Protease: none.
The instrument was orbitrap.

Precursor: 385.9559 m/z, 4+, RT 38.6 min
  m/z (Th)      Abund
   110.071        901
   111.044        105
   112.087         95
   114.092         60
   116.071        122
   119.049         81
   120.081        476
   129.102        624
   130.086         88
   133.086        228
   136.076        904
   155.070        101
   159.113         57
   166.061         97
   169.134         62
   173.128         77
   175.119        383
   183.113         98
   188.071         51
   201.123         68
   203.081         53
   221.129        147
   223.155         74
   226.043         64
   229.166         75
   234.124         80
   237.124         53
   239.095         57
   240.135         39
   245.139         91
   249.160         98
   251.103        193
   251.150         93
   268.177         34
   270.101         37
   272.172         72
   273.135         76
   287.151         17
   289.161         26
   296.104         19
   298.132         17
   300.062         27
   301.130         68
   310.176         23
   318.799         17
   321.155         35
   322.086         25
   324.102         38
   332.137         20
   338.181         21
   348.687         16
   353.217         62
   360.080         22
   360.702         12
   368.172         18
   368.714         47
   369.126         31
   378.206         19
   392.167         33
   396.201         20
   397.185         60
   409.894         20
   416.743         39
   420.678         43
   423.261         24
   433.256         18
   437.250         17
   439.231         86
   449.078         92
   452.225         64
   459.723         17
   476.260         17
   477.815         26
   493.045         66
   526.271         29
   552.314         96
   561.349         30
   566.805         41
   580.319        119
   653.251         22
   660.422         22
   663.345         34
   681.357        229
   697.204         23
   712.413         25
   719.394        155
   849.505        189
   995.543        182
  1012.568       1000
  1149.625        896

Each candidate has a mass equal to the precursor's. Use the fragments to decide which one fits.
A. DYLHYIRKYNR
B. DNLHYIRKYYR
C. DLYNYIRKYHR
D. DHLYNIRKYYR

DYLHYIRKYNR, labeled A. Match counts for b and y ions: 8 for A, 2 for B, 2 for C and 3 for D.

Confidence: confident, 99%
Ions assigned:
| m/z | ion |
|---|---|
| 110.07 | imm(H) |
| 112.09 | imm(R-NH3) |
| 136.08 | imm(Y) |
| 175.12 | y1 |
| 223.16 | internal-LH-CO |
| 251.10 | a2 |
| 251.15 | internal-LH |
| 273.14 | internal-HY-CO |
| 289.16 | y2 |
| 301.13 | internal-HY |
| 368.71 | y5++ |
| 416.74 | y6-NH3++ |
| 433.26 | internal-YIR |
| 452.23 | y3 |
| 561.35 | internal-YIRK |
| 566.81 | y8-NH3++ |
| 580.32 | y4 |
| 719.39 | y5-NH3 |
| 849.51 | y6 |
| 995.54 | y7-NH3 |
| 1012.57 | y7 |
| 1149.63 | y8 |